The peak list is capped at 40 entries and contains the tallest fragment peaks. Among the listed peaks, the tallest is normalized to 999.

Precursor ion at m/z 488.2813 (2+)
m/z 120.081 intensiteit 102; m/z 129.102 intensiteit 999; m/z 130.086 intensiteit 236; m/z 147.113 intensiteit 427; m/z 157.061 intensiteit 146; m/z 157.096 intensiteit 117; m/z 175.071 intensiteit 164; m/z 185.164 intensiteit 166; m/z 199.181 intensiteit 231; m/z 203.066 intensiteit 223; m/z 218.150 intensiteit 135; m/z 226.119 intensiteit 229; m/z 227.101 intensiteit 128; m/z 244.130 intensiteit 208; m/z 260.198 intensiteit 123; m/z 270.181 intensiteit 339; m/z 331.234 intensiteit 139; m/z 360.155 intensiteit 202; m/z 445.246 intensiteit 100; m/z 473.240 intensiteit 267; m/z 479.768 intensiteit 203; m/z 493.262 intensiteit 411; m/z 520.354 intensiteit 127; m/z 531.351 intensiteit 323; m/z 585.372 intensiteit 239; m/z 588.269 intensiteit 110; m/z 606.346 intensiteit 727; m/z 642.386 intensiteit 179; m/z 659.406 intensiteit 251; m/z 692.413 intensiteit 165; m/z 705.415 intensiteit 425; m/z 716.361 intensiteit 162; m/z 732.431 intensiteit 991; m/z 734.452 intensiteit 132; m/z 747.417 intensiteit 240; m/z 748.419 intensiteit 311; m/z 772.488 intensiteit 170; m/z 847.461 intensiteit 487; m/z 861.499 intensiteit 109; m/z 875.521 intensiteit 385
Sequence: KDPDFLIK (0.99)
Precursor mass error: +4.5 ppm
Intensity explained: 45%
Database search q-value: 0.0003
Source protein: Small ribosomal subunit protein bS18 (rpsR, F0RHN6)
Position in protein: 46-53
Measured neutral mass: 974.548 Da
Residues whose order the peaks leave open: P3-D4, F5-L6
Peak assignments:
y1: 147.113
y2: 260.198
y4: 520.354
y6: 732.431
y7: 847.461
b2: 244.130
b6: 716.361
y1-H2O: 129.102
y1-NH3: 130.086
b2-H2O: 226.119
b2-NH3: 227.101
precursor-NH3²⁺: 479.768
int PDF: 360.155
int PDFL: 473.240
imm(F): 120.081

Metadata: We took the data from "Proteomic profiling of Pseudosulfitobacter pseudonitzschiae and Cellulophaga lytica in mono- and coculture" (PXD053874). The study covers Cellulophaga lytica and Pseudosulfitobacter pseudonitzschiae. Sample conditions: material: cells from agar colonies; medium: RMAR agar (1.2% agar). Digestion enzyme: trypsin. The peptide ions were fragmented by HCD; the mass spectrometer was Orbitrap Exploris 480.